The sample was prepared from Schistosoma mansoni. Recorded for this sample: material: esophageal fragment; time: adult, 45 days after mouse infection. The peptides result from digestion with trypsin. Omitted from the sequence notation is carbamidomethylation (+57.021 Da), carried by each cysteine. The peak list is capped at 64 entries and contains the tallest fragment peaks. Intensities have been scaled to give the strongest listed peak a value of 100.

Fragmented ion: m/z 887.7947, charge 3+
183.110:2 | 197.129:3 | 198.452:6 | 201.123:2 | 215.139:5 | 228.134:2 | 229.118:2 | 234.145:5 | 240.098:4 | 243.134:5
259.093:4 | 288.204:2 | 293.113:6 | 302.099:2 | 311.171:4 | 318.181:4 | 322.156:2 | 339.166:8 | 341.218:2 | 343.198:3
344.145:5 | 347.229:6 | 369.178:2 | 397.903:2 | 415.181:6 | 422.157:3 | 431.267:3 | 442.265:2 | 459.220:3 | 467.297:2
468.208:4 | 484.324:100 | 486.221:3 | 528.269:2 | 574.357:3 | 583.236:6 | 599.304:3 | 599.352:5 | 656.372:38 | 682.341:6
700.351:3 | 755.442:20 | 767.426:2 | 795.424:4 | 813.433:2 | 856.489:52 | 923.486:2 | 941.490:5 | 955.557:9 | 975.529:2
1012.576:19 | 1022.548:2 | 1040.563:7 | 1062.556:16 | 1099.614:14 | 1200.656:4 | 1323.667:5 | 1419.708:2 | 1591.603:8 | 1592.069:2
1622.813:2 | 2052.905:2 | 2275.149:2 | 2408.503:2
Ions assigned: 288.204 y2 +LR | 484.324 y4 +PV | 599.352 y5 +D | 656.372 y6 +G | 755.442 y7 +V | 856.489 y8 +T | 955.557 y9 +V | 1012.576 y10 +G | 1099.614 y11 +S | 1200.656 y12 +T | 243.134 b2 +LE | 415.181 b4 +GD | 528.269 b5 +L | 599.304 b6 +A | 700.351 b7 +T | 813.433 b8 +I | 941.490 b9 +Q | 1040.563 b10 +V | 467.297 y4-NH3 | 682.341 b7-H2O | 795.424 b8-H2O | 923.486 b9-H2O | 1022.548 b10-H2O | 215.139 a2 | 197.129 internal PV | 201.123 internal VT | 228.134 internal QV | 229.118 internal DL | 259.093 internal EE | 293.113 internal YE | 302.099 internal EGD | 341.218 internal IQV | 343.198 internal TIQ | 369.178 internal VGDP | 422.157 internal YEE | 442.265 internal TIQV
Best match: LEGDLATIQVYEETSGVTVGDPVLR
How sure: confident
Mods: none
Formula: C116H189N29O42
Explained intensity: 75%
Cleavages seen: 18 of 24
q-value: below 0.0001
Protein: H(+)-transporting two-sector ATPase (A0A3Q0KP48)
Protein positions: 58-82
Order not fixed by the main ion series: L1-E2, G3-D4, Y11-E13, P22-V23, L24-R25